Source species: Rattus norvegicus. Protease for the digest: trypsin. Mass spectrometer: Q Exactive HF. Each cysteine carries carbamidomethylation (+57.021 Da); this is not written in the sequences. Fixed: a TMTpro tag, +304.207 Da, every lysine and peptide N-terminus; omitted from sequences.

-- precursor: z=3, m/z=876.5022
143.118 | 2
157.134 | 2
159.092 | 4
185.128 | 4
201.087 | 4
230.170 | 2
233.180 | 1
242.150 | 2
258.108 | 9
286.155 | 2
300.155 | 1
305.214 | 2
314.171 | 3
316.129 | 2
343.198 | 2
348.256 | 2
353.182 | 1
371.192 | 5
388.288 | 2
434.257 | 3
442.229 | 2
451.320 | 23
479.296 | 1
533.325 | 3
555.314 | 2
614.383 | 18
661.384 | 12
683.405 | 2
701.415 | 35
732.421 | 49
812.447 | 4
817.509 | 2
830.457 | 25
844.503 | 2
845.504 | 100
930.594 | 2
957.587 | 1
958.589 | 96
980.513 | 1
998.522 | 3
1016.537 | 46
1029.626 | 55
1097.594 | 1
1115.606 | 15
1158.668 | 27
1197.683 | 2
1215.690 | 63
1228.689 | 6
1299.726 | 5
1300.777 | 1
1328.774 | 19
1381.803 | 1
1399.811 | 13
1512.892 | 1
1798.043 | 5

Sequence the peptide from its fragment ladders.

The precursor is at m/z 876.5022, its charge is 3+, and its neutral mass is 2626.485 Da.

y series from the C-terminal end, starting value H2O + H+ (19.018):
y1 451.320: +432.302 = K(+304.21)
y2 614.383: +163.063 = Y
y3 701.415: +87.032 = S
y4 830.457: +129.042 = E
y5 1016.537: +186.080 = W
y6 1115.606: +99.069 = V
y7 1228.689: +113.083 = L/I
y8 1299.726: +71.037 = A
Between the last y ion and the whole peptide (MH+): 1327.77 = a gap of unknown composition

Start at 1.007 (a proton) and follow the b series from the N-terminus:
b1 434.257: +433.250 = E with the terminal +304.21
b2 533.325: +99.068 = V
b3 661.384: +128.059 = Q
b4 732.421: +71.037 = A
b5 845.504: +113.083 = L/I
b6 958.589: +113.085 = L/I
b7 1029.626: +71.037 = A
b8 1158.668: +129.042 = E
b9 1215.690: +57.022 = G
b10 1328.774: +113.084 = L/I
b11 1399.811: +71.037 = A
b12 1512.892: +113.081 = L/I
b14 1798.043: +285.151 = a gap consistent with E + R, or V + W

The sequence assigned to this spectrum is EVQALIAEGIALVWESYK, and its computed mass is 2626.487 Da. These steps cannot tell L from I.

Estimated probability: 99%
Fragment ions:
157.134	int AL-CO
159.092	W immonium
185.128	int AL
201.087	int AE
242.150	int GIA
258.108	int AEG
286.155	int VW
300.155	int EGI
305.214	intact tag
314.171	int IAE
316.129	int WE
371.192	int IAEG
434.257	b1
451.320	y1
533.325	b2
614.383	y2
661.384	b3
683.405	y3-H2O
701.415	y3
732.421	b4
812.447	y4-H2O
817.509	a5
830.457	y4
845.504	b5
930.594	a6
958.589	b6
998.522	y5-H2O
1016.537	y5
1029.626	b7
1097.594	y6-H2O
1115.606	y6
1158.668	b8
1197.683	b9-H2O
1215.690	b9
1228.689	y7
1299.726	y8
1300.777	a10
1328.774	b10
1381.803	b11-H2O
1399.811	b11
1512.892	b12
1798.043	b14